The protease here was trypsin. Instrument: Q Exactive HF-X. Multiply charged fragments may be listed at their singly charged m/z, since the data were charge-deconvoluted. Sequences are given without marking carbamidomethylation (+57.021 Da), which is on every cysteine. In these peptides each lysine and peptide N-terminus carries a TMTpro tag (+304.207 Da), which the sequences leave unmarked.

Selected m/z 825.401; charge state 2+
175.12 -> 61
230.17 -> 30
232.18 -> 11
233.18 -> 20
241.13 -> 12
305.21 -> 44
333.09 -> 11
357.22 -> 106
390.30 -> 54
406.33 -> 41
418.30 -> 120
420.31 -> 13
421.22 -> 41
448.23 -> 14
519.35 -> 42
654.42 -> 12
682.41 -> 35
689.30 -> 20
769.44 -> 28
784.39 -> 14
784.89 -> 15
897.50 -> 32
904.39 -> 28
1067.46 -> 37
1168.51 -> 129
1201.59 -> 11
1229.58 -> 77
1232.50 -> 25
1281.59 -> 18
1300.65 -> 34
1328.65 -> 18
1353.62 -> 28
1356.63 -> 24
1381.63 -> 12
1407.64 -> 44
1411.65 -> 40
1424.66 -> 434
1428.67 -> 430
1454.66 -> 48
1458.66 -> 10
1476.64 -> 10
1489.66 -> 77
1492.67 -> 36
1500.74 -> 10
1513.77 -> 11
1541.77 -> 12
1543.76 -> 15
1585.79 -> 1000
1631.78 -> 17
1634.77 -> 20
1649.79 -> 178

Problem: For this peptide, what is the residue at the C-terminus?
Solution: That is arginine (R).

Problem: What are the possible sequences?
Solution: ITYSQCGDVM(ox)R (confidence 0.99)

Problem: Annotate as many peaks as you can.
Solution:
175.12: y1+
305.21: intact tag
357.22: y3-CH4SO+
390.30: a1+
418.30: b1+
421.22: y3+
519.35: b2+
654.42: a3+
682.41: b3+
689.30: y6-CH4SO+
769.44: b4+
897.50: b5+
904.39: y8-CH4SO+
1067.46: y9-CH4SO+
1168.51: y10-CH4SO+
1201.59: a8+
1229.58: b8+
1232.50: y10+
1300.65: a9+
1328.65: b9+
1458.66: b10-NH3+
1649.79: p+

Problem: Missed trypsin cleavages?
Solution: None present.

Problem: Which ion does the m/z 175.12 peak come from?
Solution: You are looking at y1+ at m/z 175.12, which corresponds to the last residue (R), charge 1+.